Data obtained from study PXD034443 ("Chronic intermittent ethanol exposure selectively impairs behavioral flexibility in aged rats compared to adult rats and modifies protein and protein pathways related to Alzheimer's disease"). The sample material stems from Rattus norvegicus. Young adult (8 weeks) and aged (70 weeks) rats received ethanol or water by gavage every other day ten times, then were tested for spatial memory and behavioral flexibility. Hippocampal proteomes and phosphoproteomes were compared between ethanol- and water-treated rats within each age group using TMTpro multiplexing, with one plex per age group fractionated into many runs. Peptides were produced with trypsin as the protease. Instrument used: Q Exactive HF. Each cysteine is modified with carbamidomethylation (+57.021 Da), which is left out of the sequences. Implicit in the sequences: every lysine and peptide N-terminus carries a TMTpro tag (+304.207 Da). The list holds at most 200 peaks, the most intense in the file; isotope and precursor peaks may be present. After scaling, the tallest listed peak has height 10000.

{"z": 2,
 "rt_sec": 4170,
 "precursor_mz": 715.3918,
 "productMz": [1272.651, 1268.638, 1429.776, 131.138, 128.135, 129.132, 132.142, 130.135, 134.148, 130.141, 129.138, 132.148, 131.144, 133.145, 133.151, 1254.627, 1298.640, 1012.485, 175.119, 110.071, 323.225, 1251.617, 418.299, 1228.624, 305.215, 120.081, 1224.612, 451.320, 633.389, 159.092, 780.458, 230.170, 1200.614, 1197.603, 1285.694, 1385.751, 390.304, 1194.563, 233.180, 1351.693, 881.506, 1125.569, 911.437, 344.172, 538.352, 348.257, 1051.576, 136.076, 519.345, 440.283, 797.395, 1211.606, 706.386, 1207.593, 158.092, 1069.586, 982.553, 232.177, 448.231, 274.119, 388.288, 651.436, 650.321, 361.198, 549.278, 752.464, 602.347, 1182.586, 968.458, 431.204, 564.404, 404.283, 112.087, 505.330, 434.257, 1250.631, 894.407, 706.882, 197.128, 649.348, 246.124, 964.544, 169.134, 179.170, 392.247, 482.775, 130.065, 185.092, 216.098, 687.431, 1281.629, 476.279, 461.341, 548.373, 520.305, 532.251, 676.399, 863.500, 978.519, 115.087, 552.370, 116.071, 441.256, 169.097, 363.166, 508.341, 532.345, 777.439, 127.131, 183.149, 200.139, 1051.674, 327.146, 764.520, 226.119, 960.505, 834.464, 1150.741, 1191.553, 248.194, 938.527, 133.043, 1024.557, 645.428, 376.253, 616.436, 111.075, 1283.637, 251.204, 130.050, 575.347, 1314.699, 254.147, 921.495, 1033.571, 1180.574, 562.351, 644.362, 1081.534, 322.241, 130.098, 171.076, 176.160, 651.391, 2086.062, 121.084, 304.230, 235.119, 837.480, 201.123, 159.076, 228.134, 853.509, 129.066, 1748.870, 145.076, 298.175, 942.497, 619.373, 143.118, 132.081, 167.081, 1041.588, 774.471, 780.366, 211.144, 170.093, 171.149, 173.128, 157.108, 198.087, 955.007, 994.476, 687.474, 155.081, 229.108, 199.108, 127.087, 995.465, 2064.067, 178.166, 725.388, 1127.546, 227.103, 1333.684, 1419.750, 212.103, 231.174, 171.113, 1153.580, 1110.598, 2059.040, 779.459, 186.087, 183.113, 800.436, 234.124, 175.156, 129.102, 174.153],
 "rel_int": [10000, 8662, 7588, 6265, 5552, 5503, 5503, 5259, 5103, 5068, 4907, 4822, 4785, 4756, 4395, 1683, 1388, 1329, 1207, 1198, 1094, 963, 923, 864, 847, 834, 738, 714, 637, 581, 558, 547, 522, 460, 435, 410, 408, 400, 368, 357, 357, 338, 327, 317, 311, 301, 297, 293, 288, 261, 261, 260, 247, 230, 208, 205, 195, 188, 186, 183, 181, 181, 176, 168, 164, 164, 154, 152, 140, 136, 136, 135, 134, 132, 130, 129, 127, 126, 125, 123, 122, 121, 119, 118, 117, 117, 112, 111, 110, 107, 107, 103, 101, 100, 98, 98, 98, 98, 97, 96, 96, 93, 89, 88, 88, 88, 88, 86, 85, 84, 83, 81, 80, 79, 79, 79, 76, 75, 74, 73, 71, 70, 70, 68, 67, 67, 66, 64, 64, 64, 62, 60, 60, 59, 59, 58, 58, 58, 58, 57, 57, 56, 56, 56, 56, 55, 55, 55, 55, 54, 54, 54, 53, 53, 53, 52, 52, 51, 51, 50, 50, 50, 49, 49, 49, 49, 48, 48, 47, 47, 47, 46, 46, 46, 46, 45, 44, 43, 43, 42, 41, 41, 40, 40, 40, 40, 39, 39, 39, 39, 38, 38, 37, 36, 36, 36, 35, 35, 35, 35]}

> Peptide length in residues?
Peptide length = 9 residues.

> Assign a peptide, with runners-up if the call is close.
ITNFTTSWR
P(correct): 0.99

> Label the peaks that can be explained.
112.087: imm R-NH3
120.081: imm F
121.084: imm F iso1
127.131: tag reporter
128.135: tag reporter
129.132: tag reporter
129.138: tag reporter
130.135: tag reporter
130.141: tag reporter
131.138: tag reporter
131.144: tag reporter
132.142: tag reporter
132.148: tag reporter
133.145: tag reporter
133.151: tag reporter
134.148: tag reporter
157.108: y1-H2O
158.092: y1-NH3
159.092: imm W
175.119: y1
305.215: cleaved tag
344.172: y2-NH3
361.198: y2
390.304: a1
418.299: b1
431.204: y3-NH3
448.231: y3
519.345: b2
532.251: y4-NH3
549.278: y4
633.389: b3
650.321: y5
706.386: p-H2O 2+
706.882: p-H2O 2+ iso1
752.464: a4
780.366: y6-NH3
780.458: b4
797.395: y6
853.509: a5
863.500: b5-H2O
881.506: b5
894.407: y7-NH3
911.437: y7
964.544: b6-H2O
982.553: b6
994.476: y8-H2O
995.465: y8-NH3
1012.485: y8
1041.588: a7
1051.576: b7-H2O
1069.586: b7
1429.776: p

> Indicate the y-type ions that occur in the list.
y1, y2, y3, y4, y5, y6, y7 and y8.

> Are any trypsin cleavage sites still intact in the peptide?
No.

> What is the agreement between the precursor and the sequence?
Compared with the calculated m/z (715.3916), the error amounts to +0.3 ppm.